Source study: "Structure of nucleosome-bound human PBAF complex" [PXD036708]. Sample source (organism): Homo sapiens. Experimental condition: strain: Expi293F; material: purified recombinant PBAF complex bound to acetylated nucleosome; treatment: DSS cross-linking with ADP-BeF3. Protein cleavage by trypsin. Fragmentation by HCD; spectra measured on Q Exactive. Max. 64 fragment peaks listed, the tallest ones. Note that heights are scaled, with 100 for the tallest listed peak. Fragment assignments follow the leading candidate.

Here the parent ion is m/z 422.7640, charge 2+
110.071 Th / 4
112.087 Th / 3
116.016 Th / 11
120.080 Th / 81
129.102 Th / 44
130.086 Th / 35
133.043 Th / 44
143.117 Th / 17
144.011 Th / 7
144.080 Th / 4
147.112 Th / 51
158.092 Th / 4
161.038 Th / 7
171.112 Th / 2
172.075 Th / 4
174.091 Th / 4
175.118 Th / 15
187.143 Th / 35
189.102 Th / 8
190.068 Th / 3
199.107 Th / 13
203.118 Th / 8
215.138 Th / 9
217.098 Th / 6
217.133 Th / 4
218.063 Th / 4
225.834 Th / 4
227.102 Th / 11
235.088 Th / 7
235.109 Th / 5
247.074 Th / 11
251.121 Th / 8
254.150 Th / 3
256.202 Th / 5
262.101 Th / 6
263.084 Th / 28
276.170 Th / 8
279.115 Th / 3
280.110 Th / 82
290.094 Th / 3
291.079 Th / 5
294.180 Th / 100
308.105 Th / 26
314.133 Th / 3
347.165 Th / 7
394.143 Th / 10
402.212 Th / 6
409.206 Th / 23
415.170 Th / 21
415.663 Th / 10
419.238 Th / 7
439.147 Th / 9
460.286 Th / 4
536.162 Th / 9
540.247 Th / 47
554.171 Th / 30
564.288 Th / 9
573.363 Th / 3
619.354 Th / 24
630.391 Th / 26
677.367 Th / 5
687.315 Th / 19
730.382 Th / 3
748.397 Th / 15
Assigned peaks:
- 175.12: y1 +R
- 460.29: y4 +TAL
- 573.36: y5 +L
- 630.39: y6 +G
- 215.14: b2 +TL
- 158.09: y1-NH3
- 254.15: b3-H2O
- 187.14: a2
- 112.09: R-NH3 immonium
Interpretation: TLGLTALR (confidence 65%)
Precursor neutral mass: 843.513 Da